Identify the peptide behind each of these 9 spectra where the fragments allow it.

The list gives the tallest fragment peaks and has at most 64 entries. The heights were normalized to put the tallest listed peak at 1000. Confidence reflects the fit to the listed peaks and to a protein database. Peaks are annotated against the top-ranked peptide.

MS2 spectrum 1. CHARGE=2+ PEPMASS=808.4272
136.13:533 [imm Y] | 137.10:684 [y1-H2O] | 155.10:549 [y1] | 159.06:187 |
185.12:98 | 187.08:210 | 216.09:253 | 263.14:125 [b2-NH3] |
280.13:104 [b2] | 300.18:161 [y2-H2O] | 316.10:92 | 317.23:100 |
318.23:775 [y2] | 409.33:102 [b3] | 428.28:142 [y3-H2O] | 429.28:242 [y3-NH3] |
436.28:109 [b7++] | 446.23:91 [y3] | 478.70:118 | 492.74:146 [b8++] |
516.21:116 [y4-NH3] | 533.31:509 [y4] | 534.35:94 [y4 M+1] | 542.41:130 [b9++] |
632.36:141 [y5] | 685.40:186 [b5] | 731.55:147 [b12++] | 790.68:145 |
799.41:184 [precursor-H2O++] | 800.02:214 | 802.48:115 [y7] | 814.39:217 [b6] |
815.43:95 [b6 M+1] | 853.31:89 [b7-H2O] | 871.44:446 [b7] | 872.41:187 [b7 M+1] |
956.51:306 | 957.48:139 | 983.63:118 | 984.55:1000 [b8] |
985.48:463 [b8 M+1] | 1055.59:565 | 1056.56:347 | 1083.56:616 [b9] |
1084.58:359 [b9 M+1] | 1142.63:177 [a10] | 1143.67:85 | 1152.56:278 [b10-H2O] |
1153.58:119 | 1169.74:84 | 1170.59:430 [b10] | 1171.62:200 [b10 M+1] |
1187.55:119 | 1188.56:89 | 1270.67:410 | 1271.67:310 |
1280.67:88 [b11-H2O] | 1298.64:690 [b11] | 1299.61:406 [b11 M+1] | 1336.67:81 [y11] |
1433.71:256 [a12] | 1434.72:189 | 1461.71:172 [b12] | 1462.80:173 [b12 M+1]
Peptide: LR[+10.0083]EFEEGLVSQYK[+8.0142] (confident)

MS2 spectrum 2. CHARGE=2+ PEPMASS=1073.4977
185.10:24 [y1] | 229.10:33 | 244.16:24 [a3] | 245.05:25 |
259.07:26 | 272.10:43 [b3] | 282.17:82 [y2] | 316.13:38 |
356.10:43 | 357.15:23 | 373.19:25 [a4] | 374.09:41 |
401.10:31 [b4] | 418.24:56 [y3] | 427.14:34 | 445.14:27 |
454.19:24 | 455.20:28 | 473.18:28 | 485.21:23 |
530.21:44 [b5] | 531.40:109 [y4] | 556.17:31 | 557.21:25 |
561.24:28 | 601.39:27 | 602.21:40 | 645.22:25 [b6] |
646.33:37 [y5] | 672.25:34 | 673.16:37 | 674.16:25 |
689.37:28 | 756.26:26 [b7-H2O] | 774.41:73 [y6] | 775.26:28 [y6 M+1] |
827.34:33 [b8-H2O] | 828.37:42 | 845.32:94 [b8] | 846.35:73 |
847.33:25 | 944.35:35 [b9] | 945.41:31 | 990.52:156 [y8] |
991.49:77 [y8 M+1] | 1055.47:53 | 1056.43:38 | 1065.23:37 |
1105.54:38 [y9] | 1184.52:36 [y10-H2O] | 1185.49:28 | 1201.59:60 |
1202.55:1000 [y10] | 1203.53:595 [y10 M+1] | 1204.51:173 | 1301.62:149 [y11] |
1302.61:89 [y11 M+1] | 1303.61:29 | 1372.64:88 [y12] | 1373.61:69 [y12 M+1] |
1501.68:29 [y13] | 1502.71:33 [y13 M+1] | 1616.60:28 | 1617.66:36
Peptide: GDVEEDEAVPDSEQDIK[+8.0142]PR[+10.0083] (confident)

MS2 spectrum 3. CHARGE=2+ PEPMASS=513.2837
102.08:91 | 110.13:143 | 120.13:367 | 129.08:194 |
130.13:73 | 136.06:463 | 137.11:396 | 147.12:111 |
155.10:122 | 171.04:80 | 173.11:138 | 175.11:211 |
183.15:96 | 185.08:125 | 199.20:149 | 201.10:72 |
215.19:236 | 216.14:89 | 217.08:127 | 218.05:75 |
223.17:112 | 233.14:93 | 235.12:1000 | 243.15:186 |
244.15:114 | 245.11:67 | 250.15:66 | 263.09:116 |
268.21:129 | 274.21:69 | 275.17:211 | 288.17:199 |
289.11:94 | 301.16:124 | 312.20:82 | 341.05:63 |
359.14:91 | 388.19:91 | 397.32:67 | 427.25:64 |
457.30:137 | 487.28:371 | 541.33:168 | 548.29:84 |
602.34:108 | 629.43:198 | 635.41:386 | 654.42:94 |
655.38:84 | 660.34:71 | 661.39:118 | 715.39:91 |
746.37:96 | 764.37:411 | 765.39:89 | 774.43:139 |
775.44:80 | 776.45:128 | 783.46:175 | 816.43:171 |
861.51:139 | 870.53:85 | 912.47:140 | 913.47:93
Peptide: unassigned

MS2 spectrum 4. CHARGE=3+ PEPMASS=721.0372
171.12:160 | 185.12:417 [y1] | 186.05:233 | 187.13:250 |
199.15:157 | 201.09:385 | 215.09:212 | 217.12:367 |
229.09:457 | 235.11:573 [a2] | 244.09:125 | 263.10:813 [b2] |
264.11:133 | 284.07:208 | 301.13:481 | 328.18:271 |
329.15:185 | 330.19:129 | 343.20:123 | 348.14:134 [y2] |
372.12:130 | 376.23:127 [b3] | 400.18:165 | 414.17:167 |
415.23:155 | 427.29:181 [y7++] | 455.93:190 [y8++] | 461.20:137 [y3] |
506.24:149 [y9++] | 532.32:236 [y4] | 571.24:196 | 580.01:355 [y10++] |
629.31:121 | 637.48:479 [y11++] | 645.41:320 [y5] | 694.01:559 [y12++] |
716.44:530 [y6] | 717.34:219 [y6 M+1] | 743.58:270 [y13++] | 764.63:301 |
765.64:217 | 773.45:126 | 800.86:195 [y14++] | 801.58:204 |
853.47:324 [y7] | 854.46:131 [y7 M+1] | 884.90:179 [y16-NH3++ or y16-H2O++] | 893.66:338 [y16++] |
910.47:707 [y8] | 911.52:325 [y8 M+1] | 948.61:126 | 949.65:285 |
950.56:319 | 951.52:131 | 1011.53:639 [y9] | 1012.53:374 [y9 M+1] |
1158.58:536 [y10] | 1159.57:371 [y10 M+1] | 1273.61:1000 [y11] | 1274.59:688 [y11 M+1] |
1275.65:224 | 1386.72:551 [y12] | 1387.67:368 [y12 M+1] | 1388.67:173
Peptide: FDLGQDVIDFTGHALALYR[+10.0083] (confident)

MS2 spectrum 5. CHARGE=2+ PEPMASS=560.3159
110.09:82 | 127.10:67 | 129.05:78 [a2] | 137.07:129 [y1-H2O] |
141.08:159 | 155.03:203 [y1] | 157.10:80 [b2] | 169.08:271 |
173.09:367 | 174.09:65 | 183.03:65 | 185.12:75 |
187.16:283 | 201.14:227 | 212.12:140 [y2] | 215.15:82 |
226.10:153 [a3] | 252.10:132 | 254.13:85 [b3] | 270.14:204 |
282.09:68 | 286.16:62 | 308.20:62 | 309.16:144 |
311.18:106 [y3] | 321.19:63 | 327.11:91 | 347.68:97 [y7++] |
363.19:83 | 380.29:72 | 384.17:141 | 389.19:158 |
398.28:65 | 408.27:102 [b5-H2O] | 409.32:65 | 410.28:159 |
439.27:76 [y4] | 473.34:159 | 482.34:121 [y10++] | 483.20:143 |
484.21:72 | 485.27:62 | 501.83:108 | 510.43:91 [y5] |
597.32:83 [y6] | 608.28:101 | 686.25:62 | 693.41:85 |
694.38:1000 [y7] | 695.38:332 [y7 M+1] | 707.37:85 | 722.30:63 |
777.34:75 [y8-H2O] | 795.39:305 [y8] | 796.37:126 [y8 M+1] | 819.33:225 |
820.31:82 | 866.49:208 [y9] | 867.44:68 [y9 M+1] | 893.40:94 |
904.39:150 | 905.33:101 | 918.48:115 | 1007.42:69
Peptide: VGPATPSAQVGK[+8.0142] (confident)

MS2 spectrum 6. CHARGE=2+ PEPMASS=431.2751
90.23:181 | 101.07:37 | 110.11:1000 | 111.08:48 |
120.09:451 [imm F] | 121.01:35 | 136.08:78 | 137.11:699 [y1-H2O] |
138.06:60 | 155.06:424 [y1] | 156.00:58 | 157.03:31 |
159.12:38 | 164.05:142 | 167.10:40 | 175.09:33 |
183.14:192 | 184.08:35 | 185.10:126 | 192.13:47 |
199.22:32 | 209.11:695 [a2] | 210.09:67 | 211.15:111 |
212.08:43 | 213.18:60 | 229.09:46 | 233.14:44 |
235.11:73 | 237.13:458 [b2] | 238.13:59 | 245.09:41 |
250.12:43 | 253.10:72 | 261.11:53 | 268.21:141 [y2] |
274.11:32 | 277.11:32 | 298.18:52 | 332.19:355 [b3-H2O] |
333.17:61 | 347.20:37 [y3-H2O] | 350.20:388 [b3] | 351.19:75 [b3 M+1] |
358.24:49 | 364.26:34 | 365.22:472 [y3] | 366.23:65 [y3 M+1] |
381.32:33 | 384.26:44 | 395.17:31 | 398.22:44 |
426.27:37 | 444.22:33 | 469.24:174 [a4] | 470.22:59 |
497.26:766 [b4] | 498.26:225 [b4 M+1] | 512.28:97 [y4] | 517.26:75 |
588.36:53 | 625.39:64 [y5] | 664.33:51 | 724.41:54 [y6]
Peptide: HVLFPLK[+8.0142] (confident)

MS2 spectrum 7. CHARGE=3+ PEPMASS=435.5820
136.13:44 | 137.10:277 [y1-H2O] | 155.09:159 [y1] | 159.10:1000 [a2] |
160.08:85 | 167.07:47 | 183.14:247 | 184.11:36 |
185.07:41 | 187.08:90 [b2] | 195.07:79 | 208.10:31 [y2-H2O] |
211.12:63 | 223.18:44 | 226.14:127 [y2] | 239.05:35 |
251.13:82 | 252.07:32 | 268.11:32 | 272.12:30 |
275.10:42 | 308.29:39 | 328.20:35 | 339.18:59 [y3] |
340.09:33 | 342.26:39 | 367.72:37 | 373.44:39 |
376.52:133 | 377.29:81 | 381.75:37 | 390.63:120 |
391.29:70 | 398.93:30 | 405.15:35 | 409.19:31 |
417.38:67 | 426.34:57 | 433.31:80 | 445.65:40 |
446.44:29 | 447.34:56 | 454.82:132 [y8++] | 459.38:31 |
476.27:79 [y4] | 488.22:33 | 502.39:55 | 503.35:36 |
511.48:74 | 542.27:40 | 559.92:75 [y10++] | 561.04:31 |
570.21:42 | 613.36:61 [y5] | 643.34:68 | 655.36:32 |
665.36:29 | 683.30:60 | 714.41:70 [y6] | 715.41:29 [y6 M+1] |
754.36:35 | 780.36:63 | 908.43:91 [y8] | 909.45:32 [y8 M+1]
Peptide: SVPLGHTHHLAK[+8.0142] (confident)

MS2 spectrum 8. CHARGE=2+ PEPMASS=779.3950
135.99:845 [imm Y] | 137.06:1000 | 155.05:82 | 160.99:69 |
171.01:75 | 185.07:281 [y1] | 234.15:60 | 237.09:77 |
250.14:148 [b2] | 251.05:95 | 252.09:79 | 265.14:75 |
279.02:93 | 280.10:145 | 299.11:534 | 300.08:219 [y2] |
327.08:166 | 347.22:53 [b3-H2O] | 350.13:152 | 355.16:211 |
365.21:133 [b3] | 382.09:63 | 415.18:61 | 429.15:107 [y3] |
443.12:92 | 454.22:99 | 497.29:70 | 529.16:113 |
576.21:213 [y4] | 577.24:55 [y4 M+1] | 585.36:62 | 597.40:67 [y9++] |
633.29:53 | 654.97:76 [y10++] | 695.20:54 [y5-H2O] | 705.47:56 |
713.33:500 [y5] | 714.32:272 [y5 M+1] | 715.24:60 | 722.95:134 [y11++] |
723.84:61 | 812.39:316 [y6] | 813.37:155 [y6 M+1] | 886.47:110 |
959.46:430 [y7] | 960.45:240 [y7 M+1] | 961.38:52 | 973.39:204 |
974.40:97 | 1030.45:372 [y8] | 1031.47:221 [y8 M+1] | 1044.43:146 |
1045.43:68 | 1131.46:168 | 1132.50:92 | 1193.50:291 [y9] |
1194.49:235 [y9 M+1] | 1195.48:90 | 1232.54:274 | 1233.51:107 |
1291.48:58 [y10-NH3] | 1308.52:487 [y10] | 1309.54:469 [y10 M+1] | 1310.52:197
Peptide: LK[+8.0142]DYAFVHFEDR[+10.0083] (confident)

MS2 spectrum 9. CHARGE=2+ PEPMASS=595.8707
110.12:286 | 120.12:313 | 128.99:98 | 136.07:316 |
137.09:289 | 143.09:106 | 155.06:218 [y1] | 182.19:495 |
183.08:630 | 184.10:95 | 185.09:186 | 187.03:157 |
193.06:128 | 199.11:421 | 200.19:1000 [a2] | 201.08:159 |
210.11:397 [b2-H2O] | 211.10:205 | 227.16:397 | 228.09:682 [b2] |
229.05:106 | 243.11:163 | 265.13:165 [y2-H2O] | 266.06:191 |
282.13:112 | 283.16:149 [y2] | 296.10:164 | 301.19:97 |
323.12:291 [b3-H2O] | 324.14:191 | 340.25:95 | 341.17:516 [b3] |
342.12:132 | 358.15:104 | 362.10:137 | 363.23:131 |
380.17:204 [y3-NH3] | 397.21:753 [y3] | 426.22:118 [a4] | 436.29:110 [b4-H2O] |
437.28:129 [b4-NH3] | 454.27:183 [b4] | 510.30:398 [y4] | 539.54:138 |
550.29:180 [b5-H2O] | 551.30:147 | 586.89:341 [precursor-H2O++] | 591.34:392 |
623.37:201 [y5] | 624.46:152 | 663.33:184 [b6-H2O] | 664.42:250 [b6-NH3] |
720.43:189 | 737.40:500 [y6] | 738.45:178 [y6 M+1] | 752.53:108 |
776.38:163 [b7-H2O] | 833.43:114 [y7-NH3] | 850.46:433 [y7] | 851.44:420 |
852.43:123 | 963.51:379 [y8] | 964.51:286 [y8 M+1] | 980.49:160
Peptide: QVIINLINQK[+8.0142] (confident)

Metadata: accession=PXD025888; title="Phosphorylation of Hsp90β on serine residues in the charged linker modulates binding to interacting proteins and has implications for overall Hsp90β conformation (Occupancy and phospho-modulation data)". The biological source of the sample is Homo sapiens. Human Hsp90β phosphorylation at two linker serines was measured in cultured cell lines by targeted mass spectrometry, and compared across stresses, drugs and cellular compartments. Wild type and a non-phosphorylatable double alanine mutant were also compared for interacting proteins. The instrument in this experiment was Orbitrap Fusion. Fragment masses are of low resolution, good to about 0.5 m/z.